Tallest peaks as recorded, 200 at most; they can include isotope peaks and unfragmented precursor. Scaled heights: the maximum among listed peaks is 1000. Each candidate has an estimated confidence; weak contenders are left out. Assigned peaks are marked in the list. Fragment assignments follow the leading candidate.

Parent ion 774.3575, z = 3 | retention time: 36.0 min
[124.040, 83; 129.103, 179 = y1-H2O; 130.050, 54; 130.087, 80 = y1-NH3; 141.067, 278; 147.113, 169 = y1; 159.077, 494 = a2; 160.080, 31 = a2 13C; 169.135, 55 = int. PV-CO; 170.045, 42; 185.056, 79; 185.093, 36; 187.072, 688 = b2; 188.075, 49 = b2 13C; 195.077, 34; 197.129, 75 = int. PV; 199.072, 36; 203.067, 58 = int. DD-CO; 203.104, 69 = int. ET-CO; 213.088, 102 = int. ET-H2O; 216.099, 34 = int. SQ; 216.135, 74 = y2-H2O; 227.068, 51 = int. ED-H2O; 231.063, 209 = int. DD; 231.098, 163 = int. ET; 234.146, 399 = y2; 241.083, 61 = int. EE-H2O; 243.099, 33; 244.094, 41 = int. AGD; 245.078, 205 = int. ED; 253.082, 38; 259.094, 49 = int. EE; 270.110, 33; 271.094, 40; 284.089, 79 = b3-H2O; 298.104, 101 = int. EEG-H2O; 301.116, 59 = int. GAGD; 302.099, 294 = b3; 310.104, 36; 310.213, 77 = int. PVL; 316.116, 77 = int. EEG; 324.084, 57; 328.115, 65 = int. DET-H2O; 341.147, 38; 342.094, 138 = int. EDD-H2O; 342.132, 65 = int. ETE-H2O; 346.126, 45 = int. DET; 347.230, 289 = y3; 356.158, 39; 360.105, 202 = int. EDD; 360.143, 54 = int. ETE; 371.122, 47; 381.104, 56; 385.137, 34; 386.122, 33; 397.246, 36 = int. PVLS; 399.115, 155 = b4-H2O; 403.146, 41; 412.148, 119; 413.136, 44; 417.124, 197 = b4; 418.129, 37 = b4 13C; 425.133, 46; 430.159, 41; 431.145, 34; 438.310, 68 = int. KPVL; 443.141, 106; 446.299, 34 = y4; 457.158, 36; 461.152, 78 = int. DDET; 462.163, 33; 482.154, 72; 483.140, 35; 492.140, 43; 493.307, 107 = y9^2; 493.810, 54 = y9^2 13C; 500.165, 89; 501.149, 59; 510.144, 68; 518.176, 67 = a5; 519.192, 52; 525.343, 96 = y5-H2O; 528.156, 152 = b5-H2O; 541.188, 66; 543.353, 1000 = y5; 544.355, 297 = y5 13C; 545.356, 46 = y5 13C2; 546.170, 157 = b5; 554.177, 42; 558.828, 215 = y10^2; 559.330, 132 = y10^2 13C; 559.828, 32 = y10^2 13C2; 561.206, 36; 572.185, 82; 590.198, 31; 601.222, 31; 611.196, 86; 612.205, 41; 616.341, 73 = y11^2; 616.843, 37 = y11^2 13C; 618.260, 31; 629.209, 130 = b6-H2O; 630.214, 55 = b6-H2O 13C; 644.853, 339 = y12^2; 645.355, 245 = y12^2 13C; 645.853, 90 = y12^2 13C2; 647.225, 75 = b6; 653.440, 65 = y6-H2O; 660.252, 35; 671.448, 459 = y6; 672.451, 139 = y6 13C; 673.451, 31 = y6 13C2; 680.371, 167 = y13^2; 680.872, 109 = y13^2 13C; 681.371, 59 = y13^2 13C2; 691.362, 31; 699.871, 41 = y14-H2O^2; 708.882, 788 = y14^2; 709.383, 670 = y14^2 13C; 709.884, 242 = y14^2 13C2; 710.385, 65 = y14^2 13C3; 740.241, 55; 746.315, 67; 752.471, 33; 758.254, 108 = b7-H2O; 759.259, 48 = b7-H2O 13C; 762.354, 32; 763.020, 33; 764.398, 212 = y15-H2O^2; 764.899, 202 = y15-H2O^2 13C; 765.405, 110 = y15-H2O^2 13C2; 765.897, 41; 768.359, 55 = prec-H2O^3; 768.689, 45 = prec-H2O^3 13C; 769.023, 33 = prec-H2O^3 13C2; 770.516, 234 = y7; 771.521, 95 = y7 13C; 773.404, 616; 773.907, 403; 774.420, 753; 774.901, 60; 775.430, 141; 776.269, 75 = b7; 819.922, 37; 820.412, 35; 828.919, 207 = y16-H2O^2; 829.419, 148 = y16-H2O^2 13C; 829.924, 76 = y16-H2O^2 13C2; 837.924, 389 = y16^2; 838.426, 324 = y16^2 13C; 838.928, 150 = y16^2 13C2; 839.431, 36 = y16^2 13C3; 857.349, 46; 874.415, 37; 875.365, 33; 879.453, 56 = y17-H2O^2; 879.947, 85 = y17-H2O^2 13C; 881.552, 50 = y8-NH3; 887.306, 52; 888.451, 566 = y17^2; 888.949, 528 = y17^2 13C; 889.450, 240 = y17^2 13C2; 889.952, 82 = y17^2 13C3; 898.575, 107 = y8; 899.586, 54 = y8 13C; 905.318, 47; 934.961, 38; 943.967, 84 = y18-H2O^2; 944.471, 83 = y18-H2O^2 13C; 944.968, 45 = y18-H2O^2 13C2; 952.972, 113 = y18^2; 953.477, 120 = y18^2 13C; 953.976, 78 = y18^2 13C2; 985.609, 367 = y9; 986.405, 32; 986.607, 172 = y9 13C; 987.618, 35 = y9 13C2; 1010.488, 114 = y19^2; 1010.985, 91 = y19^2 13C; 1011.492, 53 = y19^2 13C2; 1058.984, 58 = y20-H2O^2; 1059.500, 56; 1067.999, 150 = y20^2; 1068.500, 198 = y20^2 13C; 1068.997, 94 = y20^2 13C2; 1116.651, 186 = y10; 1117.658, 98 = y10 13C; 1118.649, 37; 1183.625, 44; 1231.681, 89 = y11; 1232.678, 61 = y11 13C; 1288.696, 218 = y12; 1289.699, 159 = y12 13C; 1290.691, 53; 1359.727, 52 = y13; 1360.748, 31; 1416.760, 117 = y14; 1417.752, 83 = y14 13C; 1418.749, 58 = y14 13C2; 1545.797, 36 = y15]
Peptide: GEDDETEEGAGDMSQVKPVLSK
Est. probability: 99%
PTMs: none; Formula: C94H153N25O41S; Calculated monoisotopic mass: 2320.0377 Da; Precursor mass error: +5.6 ppm; Source protein: C-Jun-amino-terminal kinase-interacting protein 3 (MAPK8IP3, Q9UPT6); Species: Homo sapiens; Observed mass: 2320.051 Da

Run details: The sample under study is from Homo sapiens. The technique used to fragment the peptides was HCD.